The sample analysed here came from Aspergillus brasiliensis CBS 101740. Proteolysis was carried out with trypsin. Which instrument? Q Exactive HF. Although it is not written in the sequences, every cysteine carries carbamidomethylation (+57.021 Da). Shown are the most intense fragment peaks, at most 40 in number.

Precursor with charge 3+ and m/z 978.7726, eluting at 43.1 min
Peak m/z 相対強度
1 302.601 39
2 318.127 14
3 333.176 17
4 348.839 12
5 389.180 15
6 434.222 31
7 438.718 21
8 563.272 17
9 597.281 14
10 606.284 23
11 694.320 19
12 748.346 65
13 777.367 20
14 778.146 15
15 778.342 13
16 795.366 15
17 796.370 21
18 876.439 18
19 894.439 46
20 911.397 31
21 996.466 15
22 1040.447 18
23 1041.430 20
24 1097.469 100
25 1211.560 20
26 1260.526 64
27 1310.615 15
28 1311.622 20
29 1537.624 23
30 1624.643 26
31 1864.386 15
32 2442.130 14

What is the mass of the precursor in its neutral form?
It comes to 2933.296 Da, via (m/z − 1.00728) × 3.

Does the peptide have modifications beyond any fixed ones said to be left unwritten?
No reportable modification.

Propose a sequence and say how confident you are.
1) AVGHSGNATVTTDVSNYYGEYGQETGEK (0.99)

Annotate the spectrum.
1097.469 [y10], 748.346 [y7], 1260.526 [y11], 894.439 [b10], 434.222 [y4], 911.397 [y8], 1624.643 [y14], 1537.624 [y13], 606.284 [b13²⁺], 438.718 [b10-H2O²⁺], 777.367 [b9-H2O], 1311.622 [b14 13C], 1211.560 [b13], 694.320 [b8], 876.439 [b10-H2O], 1040.447 [y9], 563.272 [y5], 333.176 [y3], 1310.615 [b14], 795.366 [b9], 389.180 [b9-H2O²⁺], 318.127 [int TTD], 597.281 [b13-H2O²⁺], 778.342 [b9-NH3]

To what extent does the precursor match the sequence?
The theoretical m/z is 978.7723, which gives an error of +0.3 ppm.

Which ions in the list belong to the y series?
y3, y4, y5, y7, y8, y9, y10, y11, y13 and y14.